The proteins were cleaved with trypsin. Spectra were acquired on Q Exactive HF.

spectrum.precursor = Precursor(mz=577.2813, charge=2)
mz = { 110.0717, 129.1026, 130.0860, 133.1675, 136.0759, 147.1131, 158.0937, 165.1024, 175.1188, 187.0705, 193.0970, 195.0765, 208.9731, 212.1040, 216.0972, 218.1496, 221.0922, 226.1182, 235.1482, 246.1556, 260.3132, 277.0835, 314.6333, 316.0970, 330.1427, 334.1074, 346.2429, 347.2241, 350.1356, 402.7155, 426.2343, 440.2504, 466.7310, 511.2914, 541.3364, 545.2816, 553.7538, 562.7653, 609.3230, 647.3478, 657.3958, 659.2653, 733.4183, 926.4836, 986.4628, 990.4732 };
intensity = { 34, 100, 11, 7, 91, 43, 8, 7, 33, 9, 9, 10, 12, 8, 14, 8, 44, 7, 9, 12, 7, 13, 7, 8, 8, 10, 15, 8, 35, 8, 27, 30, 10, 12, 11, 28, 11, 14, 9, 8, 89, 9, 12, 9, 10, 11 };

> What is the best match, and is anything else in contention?
* YGEM[Oxidation]PVDKAK, probability 0.99

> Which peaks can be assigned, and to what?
[(129.1026, "y1-H2O"), (130.0860, "y1-NH3"), (136.0759, "Y immonium"), (147.1131, "y1"), (187.0705, "int. GE"), (193.0970, "a2"), (218.1496, "y2"), (221.0922, "b2"), (277.0835, "int. EM[Oxidation]"), (316.0970, "int. GEM[Oxidation]-H2O"), (334.1074, "int. GEM[Oxidation]"), (346.2429, "y3"), (350.1356, "b3"), (402.7155, "y7 2+"), (440.2504, "int. PVDK"), (511.2914, "int. PVDKA"), (545.2816, "parent-CH4SO 2+"), (657.3958, "y6"), (990.4732, "y9")]

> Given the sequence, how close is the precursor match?
The calculated m/z equals 577.2815; accordingly, the error equals -0.4 ppm.